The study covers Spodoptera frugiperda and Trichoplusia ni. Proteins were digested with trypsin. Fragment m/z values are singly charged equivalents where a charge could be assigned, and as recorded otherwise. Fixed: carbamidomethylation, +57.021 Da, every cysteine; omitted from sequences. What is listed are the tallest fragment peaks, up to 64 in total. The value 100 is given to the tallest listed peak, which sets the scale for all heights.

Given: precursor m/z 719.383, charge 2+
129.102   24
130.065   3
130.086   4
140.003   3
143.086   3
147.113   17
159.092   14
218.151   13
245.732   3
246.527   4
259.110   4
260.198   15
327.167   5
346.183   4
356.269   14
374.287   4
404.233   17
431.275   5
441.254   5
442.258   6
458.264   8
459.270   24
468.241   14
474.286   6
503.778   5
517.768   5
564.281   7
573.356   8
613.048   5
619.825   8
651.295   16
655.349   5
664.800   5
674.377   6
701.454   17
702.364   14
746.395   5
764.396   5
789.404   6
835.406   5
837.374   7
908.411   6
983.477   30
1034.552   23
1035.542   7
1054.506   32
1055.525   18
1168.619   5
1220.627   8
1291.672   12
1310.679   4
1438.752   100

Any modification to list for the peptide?
None to report.

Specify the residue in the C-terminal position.
Lysine, symbol K.

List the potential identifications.
KAAIAGHDGNVWAK
Estimated probability: 99%
Other candidates: none

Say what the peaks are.
129.102 y(1)-18; 130.086 y(1)-17; 147.113 y(1); 159.092 immonium W; 218.151 y(2); 404.233 y(3); 468.241 b(10)^2+; 517.768 b(11)^2+; 619.825 y(12)^2+; 655.349 y(13)^2+; 674.377 y(6); 746.395 b(8)-18; 764.396 b(8); 789.404 y(7); 983.477 y(9); 1034.552 b(11); 1054.506 y(10); 1220.627 b(12); 1291.672 b(13)

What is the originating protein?
Profilin (LOC118273211, I7G0X7, Spodoptera frugiperda), residues 19 to 32; the same sequence is also encoded elsewhere (other genes: 1).

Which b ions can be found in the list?
b8, b10, b11, b12 and b13.

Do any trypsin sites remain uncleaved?
The number of missed sites is 1: after K1.